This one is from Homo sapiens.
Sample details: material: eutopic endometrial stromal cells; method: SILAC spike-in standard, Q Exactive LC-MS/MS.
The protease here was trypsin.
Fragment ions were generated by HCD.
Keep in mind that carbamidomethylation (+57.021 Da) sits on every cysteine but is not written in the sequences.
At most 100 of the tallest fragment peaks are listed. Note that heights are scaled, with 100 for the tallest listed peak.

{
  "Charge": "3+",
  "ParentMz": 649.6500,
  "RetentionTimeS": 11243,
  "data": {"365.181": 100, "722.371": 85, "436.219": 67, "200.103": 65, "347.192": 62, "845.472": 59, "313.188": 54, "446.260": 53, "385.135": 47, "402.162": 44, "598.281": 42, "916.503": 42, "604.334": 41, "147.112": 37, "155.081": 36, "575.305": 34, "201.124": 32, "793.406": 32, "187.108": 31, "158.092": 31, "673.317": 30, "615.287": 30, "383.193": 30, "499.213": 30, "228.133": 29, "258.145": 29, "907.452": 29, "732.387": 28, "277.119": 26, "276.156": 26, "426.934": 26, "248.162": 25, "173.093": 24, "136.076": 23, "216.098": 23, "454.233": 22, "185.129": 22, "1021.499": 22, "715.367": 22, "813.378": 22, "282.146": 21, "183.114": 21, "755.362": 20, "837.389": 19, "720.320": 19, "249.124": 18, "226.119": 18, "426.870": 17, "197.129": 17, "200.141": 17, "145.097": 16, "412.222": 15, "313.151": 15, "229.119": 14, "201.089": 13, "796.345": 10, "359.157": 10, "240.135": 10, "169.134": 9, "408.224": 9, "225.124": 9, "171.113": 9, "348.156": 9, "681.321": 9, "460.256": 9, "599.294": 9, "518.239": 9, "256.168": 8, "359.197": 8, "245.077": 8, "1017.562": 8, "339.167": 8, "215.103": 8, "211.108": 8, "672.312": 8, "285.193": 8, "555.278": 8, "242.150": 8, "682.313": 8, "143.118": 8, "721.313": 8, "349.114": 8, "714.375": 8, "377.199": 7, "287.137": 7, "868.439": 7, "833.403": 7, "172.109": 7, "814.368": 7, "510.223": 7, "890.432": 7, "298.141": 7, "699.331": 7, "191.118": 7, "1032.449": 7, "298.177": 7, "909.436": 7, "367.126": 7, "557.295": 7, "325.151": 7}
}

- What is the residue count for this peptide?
  Residues: 17.

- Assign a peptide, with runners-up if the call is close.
  (carb)-KDDPVTNLNNAFEVAEK
Reliability: 0.99
Not ruled out: none

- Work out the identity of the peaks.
  - y(1), 147.112
- b(1), 172.109
- y(2)-H2O, 258.145
- y(2), 276.156
- b(2), 287.137
- PVT internal, 298.177
- y(3), 347.192
- AFE internal, 348.156
- b(3)-NH3, 385.135
- b(3), 402.162
- PVTN internal, 412.222
- y(4), 446.260
- y(8)^2+, 454.233
- b(4), 499.213
- y(5)-H2O, 557.295
- y(5), 575.305
- b(5), 598.281
- b(6)-H2O, 681.321
- b(6)-NH3, 682.313
- b(6), 699.331
- y(6), 722.371
- y(7), 793.406
- b(7)-NH3, 796.345
- b(7), 813.378
- y(8)-NH3, 890.432
- y(8), 907.452
- b(8)-NH3, 909.436
- y(9), 1021.499